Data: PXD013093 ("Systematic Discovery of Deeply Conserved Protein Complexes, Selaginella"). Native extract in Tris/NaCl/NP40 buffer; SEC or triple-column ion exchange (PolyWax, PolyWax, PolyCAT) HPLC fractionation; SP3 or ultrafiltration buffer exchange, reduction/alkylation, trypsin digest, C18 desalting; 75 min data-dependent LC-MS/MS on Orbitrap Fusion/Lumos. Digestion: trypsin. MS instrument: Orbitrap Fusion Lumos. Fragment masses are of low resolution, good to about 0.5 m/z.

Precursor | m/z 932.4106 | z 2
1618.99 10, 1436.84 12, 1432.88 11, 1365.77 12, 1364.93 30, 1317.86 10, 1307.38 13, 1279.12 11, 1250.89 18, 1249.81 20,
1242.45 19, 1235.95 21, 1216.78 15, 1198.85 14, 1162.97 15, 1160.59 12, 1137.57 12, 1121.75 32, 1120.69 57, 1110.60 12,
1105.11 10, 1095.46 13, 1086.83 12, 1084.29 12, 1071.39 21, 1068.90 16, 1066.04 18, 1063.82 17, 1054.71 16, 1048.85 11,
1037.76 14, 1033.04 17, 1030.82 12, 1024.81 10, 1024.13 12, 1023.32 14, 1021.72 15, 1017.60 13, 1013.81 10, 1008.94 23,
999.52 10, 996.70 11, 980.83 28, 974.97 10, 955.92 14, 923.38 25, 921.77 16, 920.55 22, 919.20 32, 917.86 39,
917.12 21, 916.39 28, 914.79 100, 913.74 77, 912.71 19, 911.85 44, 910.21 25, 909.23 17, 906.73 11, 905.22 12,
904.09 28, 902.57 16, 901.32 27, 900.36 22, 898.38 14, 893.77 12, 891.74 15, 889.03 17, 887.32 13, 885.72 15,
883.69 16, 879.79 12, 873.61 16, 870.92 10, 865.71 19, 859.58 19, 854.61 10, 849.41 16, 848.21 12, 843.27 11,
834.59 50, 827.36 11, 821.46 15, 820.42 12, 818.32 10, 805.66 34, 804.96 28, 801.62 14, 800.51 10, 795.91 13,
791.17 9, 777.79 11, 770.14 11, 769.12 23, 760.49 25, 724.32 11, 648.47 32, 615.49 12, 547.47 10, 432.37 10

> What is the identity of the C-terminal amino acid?
Arginine [R].

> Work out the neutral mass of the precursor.
The m/z less the proton mass (1.00728), all multiplied by 2, is 1862.807 Da.

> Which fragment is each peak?
432.37 = y3; 547.47 = y4; 615.49 = b6; 648.47 = y5; 801.62 = b8; 834.59 = y6; 1063.82 = y8; 1120.69 = y9; 1121.75 = y9 isotope; 1216.78 = b11; 1249.81 = y10; 1250.89 = y10 isotope; 1317.86 = b12; 1364.93 = y11; 1365.77 = y11 isotope; 1432.88 = b13

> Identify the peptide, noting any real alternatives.
VEEAADEGQTWTDWAR - 0.99

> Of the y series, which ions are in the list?
y3, y4, y5, y6, y8, y9, y10 and y11.

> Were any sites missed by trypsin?
Missed cleavages: none.